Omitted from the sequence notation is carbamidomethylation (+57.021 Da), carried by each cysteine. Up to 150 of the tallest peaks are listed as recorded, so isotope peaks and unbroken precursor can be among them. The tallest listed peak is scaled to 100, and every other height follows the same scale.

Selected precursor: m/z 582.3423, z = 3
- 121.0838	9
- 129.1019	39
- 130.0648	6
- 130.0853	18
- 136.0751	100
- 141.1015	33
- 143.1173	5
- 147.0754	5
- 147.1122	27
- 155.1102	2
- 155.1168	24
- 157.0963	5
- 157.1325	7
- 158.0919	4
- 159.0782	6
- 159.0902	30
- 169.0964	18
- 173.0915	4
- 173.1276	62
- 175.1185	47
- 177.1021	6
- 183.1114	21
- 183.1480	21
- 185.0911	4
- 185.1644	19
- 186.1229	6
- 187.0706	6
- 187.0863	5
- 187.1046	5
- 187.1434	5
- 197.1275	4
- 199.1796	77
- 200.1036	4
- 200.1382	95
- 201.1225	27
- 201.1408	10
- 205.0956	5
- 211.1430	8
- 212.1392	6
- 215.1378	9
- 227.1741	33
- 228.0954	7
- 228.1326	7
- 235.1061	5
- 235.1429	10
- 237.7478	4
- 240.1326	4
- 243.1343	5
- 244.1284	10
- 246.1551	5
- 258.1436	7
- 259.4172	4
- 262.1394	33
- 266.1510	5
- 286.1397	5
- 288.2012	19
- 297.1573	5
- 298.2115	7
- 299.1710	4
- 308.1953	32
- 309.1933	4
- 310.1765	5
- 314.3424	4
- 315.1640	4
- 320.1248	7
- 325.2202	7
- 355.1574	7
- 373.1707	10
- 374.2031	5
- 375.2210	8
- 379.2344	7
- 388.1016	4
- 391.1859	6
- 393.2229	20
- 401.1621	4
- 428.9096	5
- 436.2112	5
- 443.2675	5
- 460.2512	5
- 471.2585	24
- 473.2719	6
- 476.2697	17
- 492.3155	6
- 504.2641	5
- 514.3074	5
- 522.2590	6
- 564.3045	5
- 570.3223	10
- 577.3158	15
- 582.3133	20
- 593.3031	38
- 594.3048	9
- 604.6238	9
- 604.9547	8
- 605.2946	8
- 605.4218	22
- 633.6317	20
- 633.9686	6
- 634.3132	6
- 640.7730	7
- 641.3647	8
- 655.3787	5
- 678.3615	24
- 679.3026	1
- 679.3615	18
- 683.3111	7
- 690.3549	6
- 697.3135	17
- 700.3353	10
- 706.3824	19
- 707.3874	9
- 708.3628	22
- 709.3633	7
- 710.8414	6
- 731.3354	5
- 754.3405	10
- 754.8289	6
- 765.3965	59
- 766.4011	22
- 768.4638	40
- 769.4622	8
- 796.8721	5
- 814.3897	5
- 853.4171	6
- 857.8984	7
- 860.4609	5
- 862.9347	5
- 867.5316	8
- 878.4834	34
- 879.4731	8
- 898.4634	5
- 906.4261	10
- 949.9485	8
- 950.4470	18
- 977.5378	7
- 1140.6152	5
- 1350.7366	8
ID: LIAPPIYVLSTTTLDK
Conf.: 99%
PTMs: none
Theoretical neutral mass: 1744.0022 Da
Cleavages seen: 14 of 15
Protein: S1 motif domain-containing protein (PTTT1_LOCUS52902, A0A8J9X8M4)
Location: 241-256
Organism: Phaeodactylum tricornutum
Precursor neutral mass: 1744.005 Da
Residues the ladder does not order: none
Fragment ions: 129.1019 [y1-18], 130.0853 [y1-17], 136.0751 [immonium Y], 147.1122 [y1], 199.1796 [a2], 227.1741 [b2], 244.1284 [y2-18], 262.1394 [y2], 266.1510 [internal APP], 298.2115 [b3], 308.1953 [internal PPI], 374.2031 [internal PIY], 375.2210 [y3], 379.2344 [internal IAPP], 471.2585 [internal PPIY], 473.2719 [internal PIYV], 476.2697 [y4], 492.3155 [b5], 570.3223 [internal PPIYV], 577.3158 [y5], 678.3615 [y6], 679.3615 [y6 iso1], 765.3965 [y7], 766.4011 [y7 iso1], 768.4638 [b7], 769.4622 [b7 iso1], 860.4609 [y8-18], 867.5316 [b8], 878.4834 [y8], 977.5378 [y9], 1140.6152 [y10], 1350.7366 [y12]

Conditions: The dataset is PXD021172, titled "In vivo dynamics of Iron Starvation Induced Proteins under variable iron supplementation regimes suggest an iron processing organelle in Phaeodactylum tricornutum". Sample origin: Phaeodactylum tricornutum. Sample conditions: material: cells. Digestion enzyme: trypsin. Instrument for these spectra: Q Exactive Plus.